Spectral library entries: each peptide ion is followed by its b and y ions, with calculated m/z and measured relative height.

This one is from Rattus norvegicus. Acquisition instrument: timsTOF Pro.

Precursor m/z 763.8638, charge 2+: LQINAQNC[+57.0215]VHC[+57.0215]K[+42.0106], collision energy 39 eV
242.150 <100%> b2
349.154 <46%> y2
355.234 <44%> b3
469.277 <49%> b4
486.213 <67%> y3
540.314 <45%> b5
585.281 <6%> y4
668.373 <46%> b6
745.312 <43%> y5
782.416 <42%> b7
859.355 <58%> y6
987.414 <49%> y7
1058.451 <72%> y8
1172.494 <43%> y9
1178.573 <46%> b10
1285.578 <32%> y10

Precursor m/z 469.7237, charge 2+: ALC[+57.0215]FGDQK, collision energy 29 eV
275.171 <16%> y2
345.159 <14%> b3
390.198 <27%> y3
447.220 <37%> y4
594.288 <40%> y5
754.319 <100%> y6
792.334 <12%> b7
867.403 <15%> y7

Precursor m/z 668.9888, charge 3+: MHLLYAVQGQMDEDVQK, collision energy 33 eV
269.107 <69%> b2
275.171 <45%> y2
365.191 <54%> b6^2+
374.240 <20%> y3
382.191 <91%> b3
489.267 <87%> y4
495.275 <27%> b4
589.261 <100%> y10^2+
618.309 <55%> y5
658.338 <24%> b5
729.375 <89%> b6
733.336 <95%> y6
828.444 <88%> b7
864.377 <96%> y7
1013.524 <50%> b9
1049.457 <9%> y9
1141.582 <48%> b10
1177.515 <40%> y10

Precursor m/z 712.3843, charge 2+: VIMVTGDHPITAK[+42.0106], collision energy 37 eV
213.160 <67%> b2
260.160 <55%> y2
344.200 <47%> b3
361.208 <28%> y3
443.269 <28%> b4
544.316 <30%> b5
571.345 <67%> y5
601.338 <10%> b6
708.404 <29%> y6
823.431 <20%> y7
853.424 <5%> b8
880.452 <85%> y8
950.476 <27%> b9
981.500 <100%> y9
1063.560 <31%> b10
1080.568 <90%> y10
1164.608 <23%> b11
1211.609 <38%> y11
1235.645 <25%> b12
1324.693 <22%> y12

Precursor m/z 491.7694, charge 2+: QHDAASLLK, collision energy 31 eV
452.189 <71%> b4
460.313 <91%> y4
531.350 <60%> y5
602.387 <88%> y6
717.414 <51%> y7
723.342 <100%> b7
836.426 <56%> b8
854.473 <92%> y8